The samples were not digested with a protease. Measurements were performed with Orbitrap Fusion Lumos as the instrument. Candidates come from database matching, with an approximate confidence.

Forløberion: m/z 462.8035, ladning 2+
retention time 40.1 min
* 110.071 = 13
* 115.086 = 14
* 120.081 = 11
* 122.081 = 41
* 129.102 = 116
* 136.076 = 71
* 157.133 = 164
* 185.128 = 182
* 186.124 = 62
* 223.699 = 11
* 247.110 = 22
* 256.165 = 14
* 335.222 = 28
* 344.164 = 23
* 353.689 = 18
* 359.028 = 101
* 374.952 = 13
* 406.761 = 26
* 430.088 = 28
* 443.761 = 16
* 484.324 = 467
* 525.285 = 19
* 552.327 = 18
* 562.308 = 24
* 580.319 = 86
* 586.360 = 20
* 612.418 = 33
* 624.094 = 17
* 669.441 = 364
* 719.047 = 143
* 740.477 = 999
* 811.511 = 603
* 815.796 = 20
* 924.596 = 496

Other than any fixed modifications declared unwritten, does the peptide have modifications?
No modifications to list.

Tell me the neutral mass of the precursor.
The value is 923.592 Da, the product of (m/z − 1.00728) and 2.

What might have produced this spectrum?
LAAGKPRVL
Estimated probability: 98%
Close rivals: none

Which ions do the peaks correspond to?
{"157.13": "a(2)", "185.13": "b(2)", "186.12": "int(GK)", "256.17": "b(3)", "335.22": "y(6)^2+", "484.32": "y(4)", "612.42": "y(5)", "669.44": "y(6)", "740.48": "y(7)", "811.51": "y(8)", "924.60": "precursor"}

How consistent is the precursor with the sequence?
Against the calculated m/z of 462.8031, the error is +0.9 ppm.